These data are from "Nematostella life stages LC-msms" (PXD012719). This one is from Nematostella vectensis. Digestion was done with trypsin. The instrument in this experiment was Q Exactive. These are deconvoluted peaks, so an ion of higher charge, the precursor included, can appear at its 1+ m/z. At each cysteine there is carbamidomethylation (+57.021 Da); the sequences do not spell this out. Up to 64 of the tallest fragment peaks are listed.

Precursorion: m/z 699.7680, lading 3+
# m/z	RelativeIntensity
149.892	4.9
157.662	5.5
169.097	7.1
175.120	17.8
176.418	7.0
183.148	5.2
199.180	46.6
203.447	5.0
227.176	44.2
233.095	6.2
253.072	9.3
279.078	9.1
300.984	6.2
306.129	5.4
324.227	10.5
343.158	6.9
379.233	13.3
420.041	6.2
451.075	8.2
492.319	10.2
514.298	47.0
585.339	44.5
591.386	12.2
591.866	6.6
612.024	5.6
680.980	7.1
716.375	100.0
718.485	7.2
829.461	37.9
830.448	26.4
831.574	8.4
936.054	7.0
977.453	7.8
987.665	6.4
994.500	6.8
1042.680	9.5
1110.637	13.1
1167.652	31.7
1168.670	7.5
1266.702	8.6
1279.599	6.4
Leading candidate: IILPAPLLVGPALIMAPLER
ID confidence: confident
Formula: C100H173N23O23S | Calculated monoisotopic mass: 2096.2795 Da | Precursor mass error: +1.3 ppm
Interpreted peaks:
169.097 internal PA
175.120 y1
199.180 a2
227.176 b2
324.227 internal ILP
379.233 internal LPAP
492.319 internal PAPLL
514.298 y4
585.339 y5
591.386 internal PAPLLV
716.375 y6
718.485 b7
829.461 y7
831.574 b8
936.054 y18²⁺
987.665 b10
1110.637 y10
1167.652 y11
1266.702 y12